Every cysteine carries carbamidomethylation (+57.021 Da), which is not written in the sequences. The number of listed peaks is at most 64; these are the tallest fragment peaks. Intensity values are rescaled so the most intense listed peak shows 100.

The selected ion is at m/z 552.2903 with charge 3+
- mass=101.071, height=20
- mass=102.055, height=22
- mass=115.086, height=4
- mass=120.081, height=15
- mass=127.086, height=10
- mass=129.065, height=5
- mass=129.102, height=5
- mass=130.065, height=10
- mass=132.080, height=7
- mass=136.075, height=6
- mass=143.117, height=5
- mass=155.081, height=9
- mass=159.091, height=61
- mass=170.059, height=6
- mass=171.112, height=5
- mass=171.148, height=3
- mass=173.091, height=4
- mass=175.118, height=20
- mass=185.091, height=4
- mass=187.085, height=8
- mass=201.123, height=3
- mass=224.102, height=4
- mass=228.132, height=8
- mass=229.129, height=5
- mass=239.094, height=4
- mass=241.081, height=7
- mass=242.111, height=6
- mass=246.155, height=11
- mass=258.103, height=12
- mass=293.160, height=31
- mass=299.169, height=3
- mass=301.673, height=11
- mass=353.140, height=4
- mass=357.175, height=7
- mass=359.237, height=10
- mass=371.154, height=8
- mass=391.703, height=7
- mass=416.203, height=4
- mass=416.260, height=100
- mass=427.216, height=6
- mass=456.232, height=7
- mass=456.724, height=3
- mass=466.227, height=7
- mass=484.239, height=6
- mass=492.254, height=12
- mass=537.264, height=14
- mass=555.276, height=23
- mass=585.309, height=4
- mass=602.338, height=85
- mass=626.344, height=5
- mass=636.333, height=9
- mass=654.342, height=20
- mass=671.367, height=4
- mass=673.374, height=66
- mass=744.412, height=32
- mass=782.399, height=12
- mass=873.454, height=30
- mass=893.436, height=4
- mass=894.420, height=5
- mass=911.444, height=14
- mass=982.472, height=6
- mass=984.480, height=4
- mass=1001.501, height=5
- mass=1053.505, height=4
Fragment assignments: y1 +R (175.118) | y2 +A (246.155) | y3 +L (359.237) | y4 +G (416.260) | y5 +W (602.338) | y5(2+) (301.673) | y6 +A (673.374) | y7 +A (744.412) | y8 +E (873.454) | y9 +Q (1001.501) | b2 +GP (155.081) | b3 +S (242.111) | b4 +E (371.154) | b5 +L (484.239) | b6 +A (555.276) | b7 +V (654.342) | b8 +Q (782.399) | b9 +E (911.444) | b10 +A (982.472) | b11 +A (1053.505) | y2-NH3 (229.129) | y5-NH3 (585.309) | y5-NH3(2+) (293.160) | y9-NH3 (984.480) | y9-H2O(2+) (492.254) | b3-H2O (224.102) | b4-H2O (353.140) | b5-H2O (466.227) | b6-H2O (537.264) | b7-H2O (636.333) | b9-H2O (893.436) | b9-NH3 (894.420) | a2 (127.086) | a7 (626.344) | internal AV-CO (143.117) | internal AV (171.112) | internal PS (185.091) | internal VQ (228.132) | internal AVQ (299.169) | internal VQE (357.175) | internal PSEL (427.216) | Q immonium (101.071) | E immonium (102.055) | W immonium (159.091)
Interpretation: GPSELAVQEAAWGLAR, 0.99
Mods: none
Chemical formula: C73H115N21O23
Theoretical neutral mass: 1653.8475 Da
Error: +1.0 ppm
Intensity explained: 85%
Cleavages seen: 14 of 15
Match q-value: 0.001
Specificity: one end was not made by the enzyme

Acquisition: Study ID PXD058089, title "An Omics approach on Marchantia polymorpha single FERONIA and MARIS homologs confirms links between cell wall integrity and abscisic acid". Taxonomy: Marchantia polymorpha. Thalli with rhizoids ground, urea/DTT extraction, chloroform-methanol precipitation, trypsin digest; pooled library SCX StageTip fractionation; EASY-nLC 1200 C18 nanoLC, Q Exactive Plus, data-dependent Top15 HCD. Experimental condition: run type: fraction series; material: thallus with rhizoids; pooled conditions: Tak-1, Tak-2, Mpfer-1, Mpmri-1; extract: strong cation exchange fractionation; fraction: SCX fraction 8. Digestion: trypsin. Which instrument and fragmentation? Q Exactive Plus and HCD.